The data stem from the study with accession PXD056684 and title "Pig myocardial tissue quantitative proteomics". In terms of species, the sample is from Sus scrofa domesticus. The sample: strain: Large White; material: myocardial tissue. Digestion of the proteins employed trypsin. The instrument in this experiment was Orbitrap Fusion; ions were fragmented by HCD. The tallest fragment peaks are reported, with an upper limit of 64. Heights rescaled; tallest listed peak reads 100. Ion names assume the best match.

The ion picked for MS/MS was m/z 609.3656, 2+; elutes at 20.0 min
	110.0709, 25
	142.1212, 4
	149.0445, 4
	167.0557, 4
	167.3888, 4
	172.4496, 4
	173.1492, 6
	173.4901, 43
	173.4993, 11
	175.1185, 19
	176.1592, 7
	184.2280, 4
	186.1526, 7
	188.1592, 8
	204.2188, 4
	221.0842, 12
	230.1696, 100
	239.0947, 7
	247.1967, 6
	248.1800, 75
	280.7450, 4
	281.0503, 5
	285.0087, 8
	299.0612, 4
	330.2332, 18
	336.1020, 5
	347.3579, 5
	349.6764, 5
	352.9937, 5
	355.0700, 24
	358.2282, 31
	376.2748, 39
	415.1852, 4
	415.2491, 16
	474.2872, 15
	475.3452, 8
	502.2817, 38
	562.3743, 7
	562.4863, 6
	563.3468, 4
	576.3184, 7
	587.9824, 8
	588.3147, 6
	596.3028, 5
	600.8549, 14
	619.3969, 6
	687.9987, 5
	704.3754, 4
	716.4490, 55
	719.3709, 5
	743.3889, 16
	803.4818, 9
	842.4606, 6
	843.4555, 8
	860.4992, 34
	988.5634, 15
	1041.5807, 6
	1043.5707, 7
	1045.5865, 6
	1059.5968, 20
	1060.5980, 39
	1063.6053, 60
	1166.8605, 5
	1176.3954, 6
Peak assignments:
* 376.2748 = y1 +K(tmt)
* 475.3452 = y2 +V
* 562.3743 = y3 +S
* 619.3969 = y4 +G
* 716.4490 = y5 +P
* 803.4818 = y6 +S
* 860.4992 = y7 +G
* 358.2282 = b1 +(tmt)-Q
* 415.2491 = b2 +G
* 502.2817 = b3 +S
* 743.3889 = b6 +PGS
* 842.4606 = b7 +V
* 330.2332 = a1
* 474.2872 = a3
* 600.8549 = p-NH3²⁺
* 230.1696 = whole tag
Proposed peptide: (tmt)-QGSPGSVK(tmt)
How sure: 0.99
Modified residues: a TMT 6/10/11-plex tag on the N-terminus and a TMT 6/10/11-plex tag on K8 | Formula: C47[13C]8H94N12[15N]2O16 | Precursor error: -1.2 ppm | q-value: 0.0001